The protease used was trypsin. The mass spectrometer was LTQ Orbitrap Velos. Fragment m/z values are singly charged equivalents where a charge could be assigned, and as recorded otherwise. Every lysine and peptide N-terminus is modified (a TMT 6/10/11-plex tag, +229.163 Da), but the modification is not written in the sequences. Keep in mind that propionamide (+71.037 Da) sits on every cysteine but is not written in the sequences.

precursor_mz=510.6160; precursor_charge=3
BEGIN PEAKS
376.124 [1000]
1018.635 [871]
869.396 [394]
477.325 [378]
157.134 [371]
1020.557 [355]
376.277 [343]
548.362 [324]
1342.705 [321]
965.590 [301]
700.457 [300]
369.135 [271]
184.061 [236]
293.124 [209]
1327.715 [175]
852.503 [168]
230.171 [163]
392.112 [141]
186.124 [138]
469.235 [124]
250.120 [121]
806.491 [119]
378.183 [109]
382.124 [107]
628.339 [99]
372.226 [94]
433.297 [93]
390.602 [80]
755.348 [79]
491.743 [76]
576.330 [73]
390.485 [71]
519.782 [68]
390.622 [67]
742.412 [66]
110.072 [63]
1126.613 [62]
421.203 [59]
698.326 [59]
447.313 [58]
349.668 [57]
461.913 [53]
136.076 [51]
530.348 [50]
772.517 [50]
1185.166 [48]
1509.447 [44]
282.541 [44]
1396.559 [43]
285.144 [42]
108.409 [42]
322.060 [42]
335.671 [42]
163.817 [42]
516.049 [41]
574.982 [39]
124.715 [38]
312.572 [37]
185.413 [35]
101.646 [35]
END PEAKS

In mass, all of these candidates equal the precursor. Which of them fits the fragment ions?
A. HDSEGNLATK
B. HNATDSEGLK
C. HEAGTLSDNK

A, sequence HDSEGNLATK. b and y ions matched: 10 for A, 1 for B and 1 for C.

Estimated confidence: 0.99
Annotation: {"869.396": "b6", "477.325": "y2", "376.277": "y1", "548.362": "y3", "230.171": "tag ion", "378.183": "b5^2", "755.348": "b5", "491.743": "b7^2", "110.072": "Imm-H", "698.326": "b4", "349.668": "b4^2", "530.348": "y3-H2O", "285.144": "b3^2"}